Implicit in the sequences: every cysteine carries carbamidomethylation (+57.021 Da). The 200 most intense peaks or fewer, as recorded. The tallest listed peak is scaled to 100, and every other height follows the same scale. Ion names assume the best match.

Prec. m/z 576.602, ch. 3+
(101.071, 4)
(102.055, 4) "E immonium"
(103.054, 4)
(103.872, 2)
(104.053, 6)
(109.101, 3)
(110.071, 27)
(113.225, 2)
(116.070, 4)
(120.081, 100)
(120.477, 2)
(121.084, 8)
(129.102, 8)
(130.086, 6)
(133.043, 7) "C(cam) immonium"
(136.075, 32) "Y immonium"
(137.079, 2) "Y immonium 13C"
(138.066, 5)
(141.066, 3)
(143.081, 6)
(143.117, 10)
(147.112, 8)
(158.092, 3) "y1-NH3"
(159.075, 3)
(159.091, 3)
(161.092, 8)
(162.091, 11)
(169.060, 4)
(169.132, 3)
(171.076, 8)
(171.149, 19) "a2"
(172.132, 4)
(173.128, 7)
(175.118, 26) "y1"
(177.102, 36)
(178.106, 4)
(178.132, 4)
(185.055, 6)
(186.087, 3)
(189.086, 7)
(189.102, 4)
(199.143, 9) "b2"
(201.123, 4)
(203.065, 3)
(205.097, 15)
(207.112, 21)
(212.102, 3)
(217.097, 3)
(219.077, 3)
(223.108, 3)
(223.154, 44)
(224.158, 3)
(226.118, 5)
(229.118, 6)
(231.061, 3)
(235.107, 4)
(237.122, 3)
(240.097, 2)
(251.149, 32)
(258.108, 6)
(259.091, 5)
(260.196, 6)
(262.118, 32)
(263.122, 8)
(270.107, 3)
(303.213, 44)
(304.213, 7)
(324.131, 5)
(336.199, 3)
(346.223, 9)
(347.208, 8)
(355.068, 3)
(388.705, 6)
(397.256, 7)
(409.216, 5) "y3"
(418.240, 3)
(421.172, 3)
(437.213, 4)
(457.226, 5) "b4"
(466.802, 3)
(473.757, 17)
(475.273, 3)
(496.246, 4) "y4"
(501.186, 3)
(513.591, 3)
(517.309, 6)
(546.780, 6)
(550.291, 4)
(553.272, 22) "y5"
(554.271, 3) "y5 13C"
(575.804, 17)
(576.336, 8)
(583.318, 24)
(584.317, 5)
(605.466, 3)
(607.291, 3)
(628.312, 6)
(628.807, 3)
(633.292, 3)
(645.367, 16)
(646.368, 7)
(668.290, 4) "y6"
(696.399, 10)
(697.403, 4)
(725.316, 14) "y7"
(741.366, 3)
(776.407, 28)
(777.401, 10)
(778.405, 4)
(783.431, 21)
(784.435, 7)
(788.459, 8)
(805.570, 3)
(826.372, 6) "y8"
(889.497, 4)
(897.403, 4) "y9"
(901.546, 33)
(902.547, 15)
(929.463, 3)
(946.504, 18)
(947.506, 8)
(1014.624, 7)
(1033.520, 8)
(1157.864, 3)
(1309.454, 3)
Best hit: VVEELTCATGDGSAYR, probability 0.90
Modifications: only the fixed ones; Formula: C71H114N20O28S; Protein: Plasminogen (LOC106571394, A0A1S3MAB2); Taxon: Salmo salar; Precursor neutral mass: 1726.784 Da
Probably co-isolated: GFGLMQVDKR, charge 2, m/z 575.80; its peaks: b2 at 205.097, b3 at 262.118, y2 at 303.213, y3 at 418.240, y4 at 517.309, y5 at 645.367, y6 at 776.407, y8 at 946.504

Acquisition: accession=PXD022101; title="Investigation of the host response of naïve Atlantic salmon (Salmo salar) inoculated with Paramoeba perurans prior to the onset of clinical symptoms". Sample origin: Salmo salar. Sample conditions: material: blood serum. The peptides come from proteins digested with trypsin. The instrument was Q Exactive, and the fragmentation method was HCD.